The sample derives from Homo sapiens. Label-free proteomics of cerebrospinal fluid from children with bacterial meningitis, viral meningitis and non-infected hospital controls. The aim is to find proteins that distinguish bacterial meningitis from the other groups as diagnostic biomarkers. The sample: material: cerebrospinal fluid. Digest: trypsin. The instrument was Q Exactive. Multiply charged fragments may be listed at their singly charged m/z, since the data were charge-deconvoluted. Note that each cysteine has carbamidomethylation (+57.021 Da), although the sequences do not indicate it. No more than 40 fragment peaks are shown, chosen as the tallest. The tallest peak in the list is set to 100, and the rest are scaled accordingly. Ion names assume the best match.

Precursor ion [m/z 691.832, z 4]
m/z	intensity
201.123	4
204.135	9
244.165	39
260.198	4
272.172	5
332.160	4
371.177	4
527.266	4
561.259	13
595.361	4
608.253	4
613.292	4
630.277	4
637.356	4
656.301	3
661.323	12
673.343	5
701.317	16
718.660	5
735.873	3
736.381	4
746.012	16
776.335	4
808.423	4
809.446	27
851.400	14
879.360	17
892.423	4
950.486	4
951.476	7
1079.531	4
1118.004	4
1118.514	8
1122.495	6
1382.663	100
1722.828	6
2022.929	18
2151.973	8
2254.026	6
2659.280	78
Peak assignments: no ion series assigned
Match: unknown
Measured neutral mass: 2763.299 Da